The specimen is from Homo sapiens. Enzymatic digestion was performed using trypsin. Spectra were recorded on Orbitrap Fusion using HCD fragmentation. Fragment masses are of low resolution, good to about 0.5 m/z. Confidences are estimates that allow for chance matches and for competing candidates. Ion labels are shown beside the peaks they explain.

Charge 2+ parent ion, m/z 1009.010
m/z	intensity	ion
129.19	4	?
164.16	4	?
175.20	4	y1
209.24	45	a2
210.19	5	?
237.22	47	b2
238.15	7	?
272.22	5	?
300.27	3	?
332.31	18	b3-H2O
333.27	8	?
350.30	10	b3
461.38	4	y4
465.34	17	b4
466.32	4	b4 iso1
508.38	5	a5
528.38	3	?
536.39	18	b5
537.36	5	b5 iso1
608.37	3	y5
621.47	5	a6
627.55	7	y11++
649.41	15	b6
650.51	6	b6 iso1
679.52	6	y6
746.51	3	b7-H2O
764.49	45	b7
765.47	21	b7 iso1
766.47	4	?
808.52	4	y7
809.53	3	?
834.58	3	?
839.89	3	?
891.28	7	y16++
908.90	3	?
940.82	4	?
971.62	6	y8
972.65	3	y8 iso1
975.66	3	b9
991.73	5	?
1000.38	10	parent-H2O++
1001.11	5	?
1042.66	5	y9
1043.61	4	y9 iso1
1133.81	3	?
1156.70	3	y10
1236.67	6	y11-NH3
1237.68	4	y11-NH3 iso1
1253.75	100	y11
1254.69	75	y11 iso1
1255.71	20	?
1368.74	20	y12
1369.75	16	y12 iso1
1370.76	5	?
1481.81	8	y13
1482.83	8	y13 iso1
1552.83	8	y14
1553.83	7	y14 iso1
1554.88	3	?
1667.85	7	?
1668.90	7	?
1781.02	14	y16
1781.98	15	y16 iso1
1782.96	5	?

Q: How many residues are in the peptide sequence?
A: 18 residues in total.

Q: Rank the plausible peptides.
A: HVLDALDPNAYEAFKASR, 0.99

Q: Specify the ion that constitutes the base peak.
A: The peak at m/z 1253.75 is the ion y11, which here means the last 11 residues (PNAYEAFKASR), charge 1+.

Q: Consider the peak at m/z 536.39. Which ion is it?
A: The ion b5 accounts for m/z 536.39: the first 5 residues (HVLDA), charge 1+.

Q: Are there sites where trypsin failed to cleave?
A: Yes; the enzyme missed 1, after K15.

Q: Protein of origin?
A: DNA ligase 3 (LIG3, P49916), residues 428 to 445.